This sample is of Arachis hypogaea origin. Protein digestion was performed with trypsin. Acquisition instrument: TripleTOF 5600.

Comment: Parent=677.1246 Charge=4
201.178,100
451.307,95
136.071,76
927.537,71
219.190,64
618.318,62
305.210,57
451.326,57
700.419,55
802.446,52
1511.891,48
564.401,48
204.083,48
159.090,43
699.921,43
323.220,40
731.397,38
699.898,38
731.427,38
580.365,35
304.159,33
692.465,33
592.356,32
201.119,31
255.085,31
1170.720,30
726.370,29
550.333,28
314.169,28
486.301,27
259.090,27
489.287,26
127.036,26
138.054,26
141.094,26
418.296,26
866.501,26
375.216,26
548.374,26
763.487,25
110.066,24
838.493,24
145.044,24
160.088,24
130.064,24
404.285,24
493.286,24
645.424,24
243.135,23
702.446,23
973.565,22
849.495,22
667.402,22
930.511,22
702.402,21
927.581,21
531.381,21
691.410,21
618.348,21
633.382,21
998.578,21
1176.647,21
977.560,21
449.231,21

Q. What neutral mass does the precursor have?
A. Neutral mass = 4 × (m/z − 1.00728) = 2704.469 Da.

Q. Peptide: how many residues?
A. A total of 18 residues.

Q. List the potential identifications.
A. [+304.2054]-K[+304.2054]YAQAIDLYTQAIELNSR [high]

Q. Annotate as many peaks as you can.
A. y(4) (489.29); y(5) (618.32); y(6) (731.40); y(7) (802.45); y(8) (930.51); b(3)^2 (486.30); b(4)^2 (550.33); b(5) (1170.72); b(7)^2 (699.92); b(8) (1511.89); b(7)-NH3^2 (691.41); b(7)^2+i (700.42)

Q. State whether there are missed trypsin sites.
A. 1, located after K1.